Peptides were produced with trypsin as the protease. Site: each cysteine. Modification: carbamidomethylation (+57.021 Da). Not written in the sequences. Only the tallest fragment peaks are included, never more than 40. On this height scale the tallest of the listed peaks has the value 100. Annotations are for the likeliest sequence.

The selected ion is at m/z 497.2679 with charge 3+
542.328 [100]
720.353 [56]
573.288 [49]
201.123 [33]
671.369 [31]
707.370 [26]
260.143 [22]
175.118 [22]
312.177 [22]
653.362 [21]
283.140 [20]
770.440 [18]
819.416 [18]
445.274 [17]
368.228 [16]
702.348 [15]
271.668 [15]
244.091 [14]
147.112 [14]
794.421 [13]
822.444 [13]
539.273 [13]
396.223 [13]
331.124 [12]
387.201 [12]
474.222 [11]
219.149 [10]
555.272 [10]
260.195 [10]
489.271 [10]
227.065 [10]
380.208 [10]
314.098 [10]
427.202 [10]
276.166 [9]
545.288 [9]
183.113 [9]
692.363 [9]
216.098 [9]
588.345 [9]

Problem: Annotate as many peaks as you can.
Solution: y1 = 147.112, internal TV-H2O = 183.113, internal TV = 201.123, y2 = 260.195, y5++ = 271.668, internal PAN = 283.140, internal PANI = 396.223, y4 = 445.274, b4 = 474.222, y5 = 542.328, a5 = 545.288, b5-H2O = 555.272, b5 = 573.288, y6-H2O = 653.362, y6 = 671.369, a6 = 692.363, b6-H2O = 702.348, b6 = 720.353, y7 = 770.440, b7 = 819.416

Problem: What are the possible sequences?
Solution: KEDTVFVEPANIK
Match confidence: high, 99%

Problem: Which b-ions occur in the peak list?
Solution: b4, b5, b6 and b7.

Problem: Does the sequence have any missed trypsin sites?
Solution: 1 (after K1).

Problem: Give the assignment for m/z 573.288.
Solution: m/z 573.288 corresponds to b5, i.e. the first 5 residues (KEDTV), charge 1+.